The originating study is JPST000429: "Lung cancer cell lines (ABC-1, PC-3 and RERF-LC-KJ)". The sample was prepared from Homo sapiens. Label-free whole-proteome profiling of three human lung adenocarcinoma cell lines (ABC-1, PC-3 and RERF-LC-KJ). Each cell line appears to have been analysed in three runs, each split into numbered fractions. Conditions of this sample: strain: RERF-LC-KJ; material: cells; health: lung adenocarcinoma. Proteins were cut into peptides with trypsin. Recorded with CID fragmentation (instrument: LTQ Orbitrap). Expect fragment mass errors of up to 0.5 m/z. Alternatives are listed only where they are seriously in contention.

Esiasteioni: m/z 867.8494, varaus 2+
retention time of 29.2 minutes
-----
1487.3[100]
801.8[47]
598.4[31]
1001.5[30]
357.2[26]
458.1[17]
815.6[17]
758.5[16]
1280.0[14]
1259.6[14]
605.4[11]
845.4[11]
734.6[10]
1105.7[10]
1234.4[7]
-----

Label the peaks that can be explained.
605.4: y5+ | 734.6: y6+ +E | 1105.7: y9+ +QNE | 1234.4: y10+ +E | 758.5: b6+ | 1001.5: b8+ +NE | 1259.6: b10+ +EE | 845.4: y7-H2O+

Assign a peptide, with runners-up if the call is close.
LEEEEQNEEEEVDN - very high

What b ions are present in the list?
b6, b8 and b10.

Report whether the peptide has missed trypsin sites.
None were missed.

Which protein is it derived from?
DNA polymerase epsilon subunit 3 (POLE3, Q9NRF9), residues 134 to 147.

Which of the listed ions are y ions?
y5, y6, y9 and y10.